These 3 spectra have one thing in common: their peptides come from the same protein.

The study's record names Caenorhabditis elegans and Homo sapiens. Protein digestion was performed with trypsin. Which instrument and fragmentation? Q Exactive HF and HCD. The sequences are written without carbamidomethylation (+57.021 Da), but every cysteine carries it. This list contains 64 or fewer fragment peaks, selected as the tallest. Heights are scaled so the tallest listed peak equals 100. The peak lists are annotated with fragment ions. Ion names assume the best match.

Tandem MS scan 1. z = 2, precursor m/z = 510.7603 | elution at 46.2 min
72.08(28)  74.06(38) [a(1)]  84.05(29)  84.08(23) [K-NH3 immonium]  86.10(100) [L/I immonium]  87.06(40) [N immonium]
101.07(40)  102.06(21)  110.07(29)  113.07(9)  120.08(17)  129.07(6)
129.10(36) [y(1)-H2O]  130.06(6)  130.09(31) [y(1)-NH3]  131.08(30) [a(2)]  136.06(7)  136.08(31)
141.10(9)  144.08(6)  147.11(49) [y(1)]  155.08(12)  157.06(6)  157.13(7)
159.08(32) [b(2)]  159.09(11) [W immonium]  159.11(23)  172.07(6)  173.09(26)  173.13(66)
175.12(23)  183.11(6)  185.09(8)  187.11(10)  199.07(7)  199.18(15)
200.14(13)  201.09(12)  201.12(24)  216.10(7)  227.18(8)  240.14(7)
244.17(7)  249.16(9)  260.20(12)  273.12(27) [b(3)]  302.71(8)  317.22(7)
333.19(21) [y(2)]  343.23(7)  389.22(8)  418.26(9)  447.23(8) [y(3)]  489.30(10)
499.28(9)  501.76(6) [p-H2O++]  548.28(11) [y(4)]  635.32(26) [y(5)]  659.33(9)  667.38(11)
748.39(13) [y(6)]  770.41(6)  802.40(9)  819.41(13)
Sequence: TGNLSTNWK [0.99]

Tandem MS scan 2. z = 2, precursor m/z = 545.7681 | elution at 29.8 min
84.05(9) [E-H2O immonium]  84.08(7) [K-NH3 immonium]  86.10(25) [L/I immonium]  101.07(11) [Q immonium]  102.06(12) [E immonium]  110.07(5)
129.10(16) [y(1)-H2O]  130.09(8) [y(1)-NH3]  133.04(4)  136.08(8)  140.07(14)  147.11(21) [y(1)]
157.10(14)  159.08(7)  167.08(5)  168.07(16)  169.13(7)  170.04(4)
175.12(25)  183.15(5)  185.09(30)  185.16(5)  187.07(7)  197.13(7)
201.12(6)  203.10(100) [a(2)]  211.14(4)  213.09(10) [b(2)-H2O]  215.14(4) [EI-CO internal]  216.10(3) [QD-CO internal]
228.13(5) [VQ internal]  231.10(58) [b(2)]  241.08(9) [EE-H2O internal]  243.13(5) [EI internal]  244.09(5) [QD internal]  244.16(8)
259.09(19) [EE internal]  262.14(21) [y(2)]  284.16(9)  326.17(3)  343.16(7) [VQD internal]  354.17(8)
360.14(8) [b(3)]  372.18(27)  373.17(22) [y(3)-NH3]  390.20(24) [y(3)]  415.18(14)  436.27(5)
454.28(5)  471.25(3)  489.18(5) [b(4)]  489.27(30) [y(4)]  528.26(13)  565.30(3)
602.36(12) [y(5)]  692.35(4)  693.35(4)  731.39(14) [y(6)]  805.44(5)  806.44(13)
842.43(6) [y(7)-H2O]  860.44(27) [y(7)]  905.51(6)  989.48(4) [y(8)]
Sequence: TEEEIVQDK [0.99]

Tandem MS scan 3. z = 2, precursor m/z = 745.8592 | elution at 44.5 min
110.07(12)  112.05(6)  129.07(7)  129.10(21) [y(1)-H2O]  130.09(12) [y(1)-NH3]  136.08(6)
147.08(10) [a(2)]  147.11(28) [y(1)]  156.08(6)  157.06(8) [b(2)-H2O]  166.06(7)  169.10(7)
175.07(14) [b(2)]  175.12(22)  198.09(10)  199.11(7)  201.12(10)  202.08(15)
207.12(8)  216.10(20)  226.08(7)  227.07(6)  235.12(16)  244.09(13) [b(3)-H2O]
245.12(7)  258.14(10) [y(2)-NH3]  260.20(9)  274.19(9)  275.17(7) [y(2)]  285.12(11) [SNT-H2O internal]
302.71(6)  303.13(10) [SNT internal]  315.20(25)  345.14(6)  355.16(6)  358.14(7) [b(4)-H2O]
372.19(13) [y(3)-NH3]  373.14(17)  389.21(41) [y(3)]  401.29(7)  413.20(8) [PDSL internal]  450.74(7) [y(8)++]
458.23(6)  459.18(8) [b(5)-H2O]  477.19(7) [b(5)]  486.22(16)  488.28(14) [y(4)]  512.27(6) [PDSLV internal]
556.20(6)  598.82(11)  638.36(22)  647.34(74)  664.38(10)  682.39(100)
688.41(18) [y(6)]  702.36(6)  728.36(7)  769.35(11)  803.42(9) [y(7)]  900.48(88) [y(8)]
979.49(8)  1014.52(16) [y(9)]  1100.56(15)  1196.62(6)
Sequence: SSSNTNPDSLVNQK [0.99]

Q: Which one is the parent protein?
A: Ras-associating domain-containing protein (lin-33, Q9TYQ5, Caenorhabditis elegans).

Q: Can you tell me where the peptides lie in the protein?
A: TEEEIVQDK (8-16), SSSNTNPDSLVNQK (38-51), TGNLSTNWK (221-229).

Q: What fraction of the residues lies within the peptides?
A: They account for 32 of the protein's 243 residues (13%).